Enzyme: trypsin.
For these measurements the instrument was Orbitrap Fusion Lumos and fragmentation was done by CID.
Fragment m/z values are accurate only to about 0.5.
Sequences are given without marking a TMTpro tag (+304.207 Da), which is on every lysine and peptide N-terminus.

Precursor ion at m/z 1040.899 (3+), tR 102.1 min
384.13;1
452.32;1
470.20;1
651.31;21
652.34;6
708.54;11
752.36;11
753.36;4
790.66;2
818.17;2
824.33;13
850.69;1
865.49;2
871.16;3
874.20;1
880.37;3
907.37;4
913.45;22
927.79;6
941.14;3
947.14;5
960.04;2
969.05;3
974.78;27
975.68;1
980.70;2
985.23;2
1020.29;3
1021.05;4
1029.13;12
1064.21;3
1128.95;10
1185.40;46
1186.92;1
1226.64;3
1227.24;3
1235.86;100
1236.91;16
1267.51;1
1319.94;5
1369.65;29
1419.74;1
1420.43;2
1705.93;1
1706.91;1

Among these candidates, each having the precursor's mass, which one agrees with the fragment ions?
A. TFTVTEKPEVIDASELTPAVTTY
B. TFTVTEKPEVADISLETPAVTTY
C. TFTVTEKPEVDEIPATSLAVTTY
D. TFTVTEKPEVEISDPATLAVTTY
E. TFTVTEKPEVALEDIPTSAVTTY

It is A, TFTVTEKPEVIDASELTPAVTTY. Ion types: b and y; matched: 18 for A, 14 for B, 9 for C, 9 for D and 8 for E.

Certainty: 0.99
What each peak is:
y(3)+: 384.13
y(6)+: 651.31
y(6)+ M+1: 652.34
b(7)++: 708.54
y(7)+: 752.36
y(8)+: 865.49
b(10)++: 871.16
b(11)++: 927.79
b(12)++: 985.23
b(13)++: 1021.05
b(14)++: 1064.21
b(15)++: 1128.95
b(16)++: 1185.40
b(17)-H2O++: 1226.64
b(17)++: 1235.86
y(12)+: 1267.51
b(19)++: 1319.94
b(20)++: 1369.65
y(16)+: 1705.93
y(16)+ M+1: 1706.91